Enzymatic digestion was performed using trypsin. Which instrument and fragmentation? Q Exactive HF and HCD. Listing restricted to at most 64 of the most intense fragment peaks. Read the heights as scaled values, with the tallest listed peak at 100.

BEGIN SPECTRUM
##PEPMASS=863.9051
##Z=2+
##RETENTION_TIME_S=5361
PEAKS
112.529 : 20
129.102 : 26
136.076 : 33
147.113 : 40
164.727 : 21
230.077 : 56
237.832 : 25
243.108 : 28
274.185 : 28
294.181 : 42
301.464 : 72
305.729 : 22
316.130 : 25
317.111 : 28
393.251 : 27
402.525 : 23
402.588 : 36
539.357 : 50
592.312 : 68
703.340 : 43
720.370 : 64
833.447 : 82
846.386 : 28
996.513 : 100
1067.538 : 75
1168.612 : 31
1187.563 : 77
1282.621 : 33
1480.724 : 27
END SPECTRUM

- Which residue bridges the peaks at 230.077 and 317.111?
  The gap equals 87.034 and corresponds to serine (S), which has a residue mass of 87.032.

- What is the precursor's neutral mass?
  Mass (neutral) 1725.796 Da, computed as (m/z − 1.00728) × 2.

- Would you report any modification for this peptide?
  No modifications to list.

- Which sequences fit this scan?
  DNSQNTAYLQMNSLK
Confidence: very strong

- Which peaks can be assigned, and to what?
  996.513 is y8; 833.447 is y7; 1067.538 is y9; 592.312 is y5; 720.370 is y6; 230.077 is b2; 703.340 is y6-NH3; 147.113 is y1; 1282.621 is y11; 136.076 is immonium Y; 1168.612 is y10; 317.111 is b3; 243.108 is internal QN; 1480.724 is y13-NH3; 129.102 is y1-H2O